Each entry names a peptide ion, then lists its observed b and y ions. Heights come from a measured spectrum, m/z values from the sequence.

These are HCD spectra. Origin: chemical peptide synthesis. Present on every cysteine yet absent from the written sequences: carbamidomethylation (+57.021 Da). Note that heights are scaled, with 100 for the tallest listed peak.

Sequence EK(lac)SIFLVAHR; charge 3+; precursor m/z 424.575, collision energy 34
(156.593 9%) (y2^2)
(175.119 100%) (y1)
(192.111 7%) (y3^2)
(209.103 12%) (b3^2)
(241.645 9%) (y4^2)
(312.178 21%) (y2)
(330.166 9%) (b2)
(383.215 78%) (y3)
(417.198 19%) (b3)
(482.283 90%) (y4)
(595.367 34%) (y5)
(742.436 23%) (y6)

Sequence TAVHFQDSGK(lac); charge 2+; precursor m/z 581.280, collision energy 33
(110.071 100%) (imm(H))
(173.092 8%) (b2)
(272.160 23%) (b3)
(276.155 28%) (y2)
(409.219 74%) (b4)
(556.288 34%) (b5)
(684.346 56%) (b6)

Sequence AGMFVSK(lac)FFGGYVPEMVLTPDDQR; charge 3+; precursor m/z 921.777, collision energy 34
(175.119 26%) (y1)
(260.106 9%) (b3)
(303.178 100%) (y2)
(407.175 6%) (b4)
(418.204 26%) (y3)
(506.243 12%) (b5)
(544.268 4%) (b9^2)
(630.284 85%) (y5)
(731.332 66%) (y6)
(793.391 6%) (b7)
(844.416 75%) (y7)
(845.403 36%) (b15^2)
(940.460 11%) (b8)
(943.484 39%) (y8)
(1074.525 22%) (y9)
(1087.528 7%) (b9)
(1201.571 12%) (b11)
(1203.567 14%) (y10)
(1300.620 66%) (y11)
(1364.634 7%) (b12)
(1463.703 10%) (b13)

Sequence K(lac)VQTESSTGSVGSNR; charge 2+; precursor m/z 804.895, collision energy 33
(175.119 17%) (y1)
(300.192 58%) (b2)
(376.194 12%) (y3)
(428.250 24%) (b3)
(433.215 32%) (y4)
(619.316 10%) (y6)
(676.337 42%) (y7)
(777.385 27%) (y8)
(864.417 39%) (y9)
(951.449 94%) (y10)
(1080.492 49%) (y11)
(1181.539 99%) (y12)
(1309.598 100%) (y13)

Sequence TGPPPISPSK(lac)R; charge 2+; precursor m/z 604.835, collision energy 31
(159.076 9%) (b2)
(175.119 54%) (y1)
(256.129 27%) (b3)
(353.182 20%) (b4)
(375.235 1%) (y2)
(428.748 14%) (y7^2)
(477.274 45%) (y8^2)
(525.801 100%) (y9^2)
(559.320 18%) (y4)
(646.352 25%) (y5)
(747.404 6%) (b8)
(759.436 6%) (y6)
(856.489 78%) (y7)
(953.541 78%) (y8)

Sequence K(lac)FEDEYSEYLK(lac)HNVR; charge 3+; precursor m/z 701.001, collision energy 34
(175.119 63%) (y1)
(274.187 13%) (y2)
(348.192 21%) (b2)
(388.230 29%) (y3)
(477.234 20%) (b3)
(501.280 11%) (y7^2)
(525.289 100%) (y4)
(565.801 6%) (y8^2)
(609.317 8%) (y9^2)
(690.849 20%) (y10^2)
(721.304 10%) (b5)
(725.405 83%) (y5)
(755.370 9%) (y11^2)
(812.884 8%) (y12^2)
(838.489 60%) (y6)
(877.405 34%) (y13^2)
(950.939 15%) (y14^2)
(1001.553 50%) (y7)
(1130.595 30%) (y8)
(1217.627 69%) (y9)
(1380.691 16%) (y10)
(1509.733 11%) (y11)
(1624.760 9%) (y12)